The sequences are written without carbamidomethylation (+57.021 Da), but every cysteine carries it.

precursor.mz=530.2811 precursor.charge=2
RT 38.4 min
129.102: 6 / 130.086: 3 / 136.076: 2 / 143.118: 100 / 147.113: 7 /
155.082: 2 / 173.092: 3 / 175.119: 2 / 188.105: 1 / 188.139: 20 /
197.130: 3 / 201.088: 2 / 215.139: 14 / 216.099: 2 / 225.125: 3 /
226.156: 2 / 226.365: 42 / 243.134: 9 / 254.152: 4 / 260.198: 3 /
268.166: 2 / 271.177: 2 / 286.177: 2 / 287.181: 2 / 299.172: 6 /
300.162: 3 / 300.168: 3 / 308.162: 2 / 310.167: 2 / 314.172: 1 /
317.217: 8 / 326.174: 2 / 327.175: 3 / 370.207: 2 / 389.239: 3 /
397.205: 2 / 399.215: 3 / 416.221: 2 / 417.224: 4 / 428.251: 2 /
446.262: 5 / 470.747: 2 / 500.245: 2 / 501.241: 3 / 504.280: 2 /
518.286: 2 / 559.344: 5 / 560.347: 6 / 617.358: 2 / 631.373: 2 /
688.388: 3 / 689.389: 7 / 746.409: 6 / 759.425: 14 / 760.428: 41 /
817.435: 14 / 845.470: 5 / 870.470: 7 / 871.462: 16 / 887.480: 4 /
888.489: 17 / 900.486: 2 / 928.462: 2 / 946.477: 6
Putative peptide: unassigned

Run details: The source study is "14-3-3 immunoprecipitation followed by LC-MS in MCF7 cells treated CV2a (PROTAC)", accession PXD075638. Species of origin: Homo sapiens. Experimental condition: strain: MCF7; material: cells; extract: pan-14-3-3 immunoprecipitation. Digestion was done with trypsin. Instrument: Orbitrap Exploris 480; fragmentation: HCD.